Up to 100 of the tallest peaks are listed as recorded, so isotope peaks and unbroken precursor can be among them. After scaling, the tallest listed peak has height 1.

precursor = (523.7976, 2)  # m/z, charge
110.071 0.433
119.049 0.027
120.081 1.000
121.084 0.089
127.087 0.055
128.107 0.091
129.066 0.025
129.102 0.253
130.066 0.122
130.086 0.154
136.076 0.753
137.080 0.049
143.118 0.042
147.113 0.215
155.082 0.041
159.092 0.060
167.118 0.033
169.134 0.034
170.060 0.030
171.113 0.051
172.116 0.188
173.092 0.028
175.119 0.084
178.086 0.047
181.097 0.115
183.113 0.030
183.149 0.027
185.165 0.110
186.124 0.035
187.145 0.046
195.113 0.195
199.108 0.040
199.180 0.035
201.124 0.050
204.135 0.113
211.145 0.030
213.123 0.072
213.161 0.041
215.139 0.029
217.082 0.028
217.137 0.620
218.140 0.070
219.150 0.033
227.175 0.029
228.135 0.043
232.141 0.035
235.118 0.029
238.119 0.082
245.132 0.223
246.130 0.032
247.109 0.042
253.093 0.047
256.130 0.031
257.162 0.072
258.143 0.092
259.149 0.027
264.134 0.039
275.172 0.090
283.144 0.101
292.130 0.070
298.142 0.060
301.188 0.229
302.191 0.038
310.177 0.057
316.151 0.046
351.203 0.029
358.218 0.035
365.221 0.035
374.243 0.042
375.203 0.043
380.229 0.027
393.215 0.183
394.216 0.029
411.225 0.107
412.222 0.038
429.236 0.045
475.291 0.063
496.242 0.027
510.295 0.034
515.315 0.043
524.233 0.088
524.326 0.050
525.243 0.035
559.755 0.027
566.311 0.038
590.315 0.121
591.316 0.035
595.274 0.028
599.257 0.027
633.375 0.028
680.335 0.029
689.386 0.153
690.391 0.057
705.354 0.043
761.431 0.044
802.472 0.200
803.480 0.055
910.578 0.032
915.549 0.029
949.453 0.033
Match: MLLVDTVQK
Est. probability: 0.99
Other contenders: n/a
Molecular formula: C46H83N11O14S
Precursor error: -3.4 ppm
Measured neutral mass: 1045.581 Da
Order not fixed by the main ion series: none
Fragment assignments: 147.113 y1+, 275.172 y2+, 374.243 y3+, 475.291 y4+, 590.315 y5+, 689.386 y6+, 802.472 y7+, 915.549 y8+, 245.132 b2+, 358.218 b3+, 129.102 y1-H2O+, 130.086 y1-NH3+, 257.162 y2-H2O+, 258.143 y2-NH3+, 217.137 a2+, 298.142 int VDT-H2O, 316.151 int VDT, 429.236 int LVDT, 218.140 a2+ M+1, 259.149 y2-NH3+ M+1, 591.316 y5+ M+1, 690.391 y6+ M+1, 803.480 y7+ M+1

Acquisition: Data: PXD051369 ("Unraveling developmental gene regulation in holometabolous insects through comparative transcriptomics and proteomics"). The biological material was derived from Bombyx mori. Experimental condition: material: whole animal; time: egg, freshly laid (white); stage: egg. Cleavage enzyme: trypsin. The mass spectrometer used was Orbitrap Exploris 480, with HCD as the fragmentation method.